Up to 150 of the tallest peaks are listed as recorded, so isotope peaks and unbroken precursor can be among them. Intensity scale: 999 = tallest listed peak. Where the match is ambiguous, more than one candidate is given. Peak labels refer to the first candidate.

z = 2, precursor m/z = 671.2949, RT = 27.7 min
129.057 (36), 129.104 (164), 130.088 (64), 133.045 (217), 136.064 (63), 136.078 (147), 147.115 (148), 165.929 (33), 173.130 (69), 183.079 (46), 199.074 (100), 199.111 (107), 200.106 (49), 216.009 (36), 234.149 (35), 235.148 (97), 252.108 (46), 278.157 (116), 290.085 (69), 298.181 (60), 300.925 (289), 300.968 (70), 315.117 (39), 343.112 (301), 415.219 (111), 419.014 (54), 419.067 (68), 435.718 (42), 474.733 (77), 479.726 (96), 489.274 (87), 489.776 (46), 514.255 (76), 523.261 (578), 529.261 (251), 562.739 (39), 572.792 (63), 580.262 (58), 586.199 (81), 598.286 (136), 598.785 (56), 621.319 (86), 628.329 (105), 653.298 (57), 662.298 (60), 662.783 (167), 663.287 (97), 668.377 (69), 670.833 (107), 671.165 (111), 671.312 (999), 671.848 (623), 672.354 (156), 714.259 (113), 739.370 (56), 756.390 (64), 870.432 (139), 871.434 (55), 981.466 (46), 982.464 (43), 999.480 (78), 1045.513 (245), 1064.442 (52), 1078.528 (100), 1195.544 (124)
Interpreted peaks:
b(3): 343.11
y(4): 529.26
imm. C(cam): 133.05
p-NH3 2+: 662.78
y(1)-H2O: 129.10
y(1): 147.12
y(7): 870.43
y(2): 278.16
b(6): 714.26
y(3): 415.22
y(5): 628.33
p-NH3 2+ isotope: 663.29
b(5): 586.20
y(8): 999.48
y(6): 756.39
y(1)-NH3: 130.09
p-H2O 2+: 662.30
y(9) 2+: 580.26
y(6)-NH3: 739.37
y(7) isotope: 871.43
b(9): 1064.44
b(2): 183.08
y(8)-H2O: 981.47
y(8)-H2O isotope: 982.46
y(7) 2+: 435.72
a(3): 315.12
Best hit: (pyro)-EAC(cam)ENQVNHMK (fair)
Precursor neutral mass: 1340.575 Da

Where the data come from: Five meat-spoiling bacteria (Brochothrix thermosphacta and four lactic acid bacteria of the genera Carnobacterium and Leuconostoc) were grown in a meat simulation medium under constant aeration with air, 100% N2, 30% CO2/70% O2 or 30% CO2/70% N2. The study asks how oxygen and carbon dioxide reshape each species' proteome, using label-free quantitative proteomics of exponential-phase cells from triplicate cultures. The protein sample was treated with trypsin for digestion. The measurements used Q Exactive HF-X as the mass spectrometer and HCD for fragmentation.